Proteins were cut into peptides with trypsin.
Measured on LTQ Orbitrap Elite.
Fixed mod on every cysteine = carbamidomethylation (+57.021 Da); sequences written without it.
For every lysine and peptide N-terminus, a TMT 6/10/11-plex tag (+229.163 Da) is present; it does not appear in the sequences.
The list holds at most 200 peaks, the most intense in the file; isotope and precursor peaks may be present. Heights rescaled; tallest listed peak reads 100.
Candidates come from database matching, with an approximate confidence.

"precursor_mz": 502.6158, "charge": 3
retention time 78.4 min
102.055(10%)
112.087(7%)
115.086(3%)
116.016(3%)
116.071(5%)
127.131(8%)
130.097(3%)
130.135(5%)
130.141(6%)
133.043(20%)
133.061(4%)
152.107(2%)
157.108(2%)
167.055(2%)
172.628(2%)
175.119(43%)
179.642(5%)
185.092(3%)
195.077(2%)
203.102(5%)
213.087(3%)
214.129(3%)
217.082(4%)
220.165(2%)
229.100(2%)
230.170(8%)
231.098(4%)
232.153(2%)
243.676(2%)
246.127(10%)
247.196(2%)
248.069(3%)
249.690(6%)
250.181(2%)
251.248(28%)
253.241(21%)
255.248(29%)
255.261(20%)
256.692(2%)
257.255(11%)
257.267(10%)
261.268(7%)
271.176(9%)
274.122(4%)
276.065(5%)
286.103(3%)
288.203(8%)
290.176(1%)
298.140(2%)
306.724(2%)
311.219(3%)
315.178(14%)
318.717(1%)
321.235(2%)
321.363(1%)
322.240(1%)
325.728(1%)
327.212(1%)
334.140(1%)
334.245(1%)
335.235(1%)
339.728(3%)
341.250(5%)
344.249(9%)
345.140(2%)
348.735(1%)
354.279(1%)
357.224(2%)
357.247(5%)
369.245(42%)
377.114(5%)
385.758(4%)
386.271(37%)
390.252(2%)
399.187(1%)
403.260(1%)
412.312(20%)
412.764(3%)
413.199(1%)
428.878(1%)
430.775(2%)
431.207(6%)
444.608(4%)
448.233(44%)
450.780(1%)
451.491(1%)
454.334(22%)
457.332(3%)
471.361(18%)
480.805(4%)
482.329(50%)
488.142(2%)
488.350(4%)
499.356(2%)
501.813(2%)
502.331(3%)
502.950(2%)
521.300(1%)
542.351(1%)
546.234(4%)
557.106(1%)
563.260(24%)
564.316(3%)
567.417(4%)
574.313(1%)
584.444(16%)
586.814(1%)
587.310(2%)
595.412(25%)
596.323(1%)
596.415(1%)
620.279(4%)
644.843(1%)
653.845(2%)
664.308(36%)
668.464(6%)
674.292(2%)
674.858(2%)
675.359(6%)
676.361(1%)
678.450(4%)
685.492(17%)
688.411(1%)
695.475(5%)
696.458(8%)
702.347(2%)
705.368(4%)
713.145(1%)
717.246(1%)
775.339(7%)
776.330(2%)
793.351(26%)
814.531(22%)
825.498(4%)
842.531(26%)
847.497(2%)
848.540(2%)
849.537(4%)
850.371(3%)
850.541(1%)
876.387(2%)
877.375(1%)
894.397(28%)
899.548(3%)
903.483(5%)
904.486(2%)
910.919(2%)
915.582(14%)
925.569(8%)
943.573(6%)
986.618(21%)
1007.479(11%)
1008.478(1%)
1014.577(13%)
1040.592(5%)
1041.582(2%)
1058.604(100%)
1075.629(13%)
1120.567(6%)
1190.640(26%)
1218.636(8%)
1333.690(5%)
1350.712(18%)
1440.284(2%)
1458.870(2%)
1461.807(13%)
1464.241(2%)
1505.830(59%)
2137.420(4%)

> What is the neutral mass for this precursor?
Applying (m/z − 1.00728) × 3 yields 1504.826 Da.

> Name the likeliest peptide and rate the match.
RLLTETDCLR
Reliability: 99%
Other possibilities: nothing close

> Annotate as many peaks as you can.
102.055 → E immonium
112.087 → R-NH3 immonium
127.131 → reporter
130.135 → reporter
130.141 → reporter
133.043 → C(cam) immonium
157.108 → y1-H2O+
175.119 → y1+
203.102 → internal TE-CO
213.087 → internal TE-H2O
217.082 → internal TD
230.170 → intact tag
231.098 → internal TE
246.127 → internal CL-CO
248.069 → internal DC-CO
250.181 → b2++
271.176 → y2-NH3+
274.122 → internal CL
276.065 → internal DC
288.203 → y2+
306.724 → b3++
348.735 → b4-NH3++
357.247 → b4++
377.114 → internal TDC
386.271 → b1+
412.764 → b5-H2O++
431.207 → y3-NH3+
448.233 → y3+
471.361 → a2+
482.329 → b2-NH3+
499.356 → b2+
546.234 → y4-NH3+
563.260 → y4+
584.444 → a3+
595.412 → b3-NH3+
596.415 → b3-NH3+ iso1
664.308 → y5+
695.475 → b4-H2O+
696.458 → b4-NH3+
775.339 → y6-H2O+
776.330 → y6-NH3+
793.351 → y6+
814.531 → a5+
825.498 → b5-NH3+
842.531 → b5+
876.387 → y7-H2O+
877.375 → y7-NH3+
894.397 → y7+
915.582 → a6+
925.569 → b6-H2O+
943.573 → b6+
1007.479 → y8+
1008.478 → y8+ iso1
1040.592 → b7-H2O+
1041.582 → b7-NH3+
1058.604 → b7+
1120.567 → y9+
1190.640 → a8+
1218.636 → b8+
1505.830 → precursor+

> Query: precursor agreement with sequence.
The error is +1.4 ppm, given a calculated m/z of 502.6151.

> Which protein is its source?
3-hydroxyanthranilate 3,4-dioxygenase (HAAO, A0A3Q2D658), residues 111 to 120.

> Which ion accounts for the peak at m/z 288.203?
The annotation at m/z 288.203 is y2+, which stands for the last 2 residues (LR), charge 1+.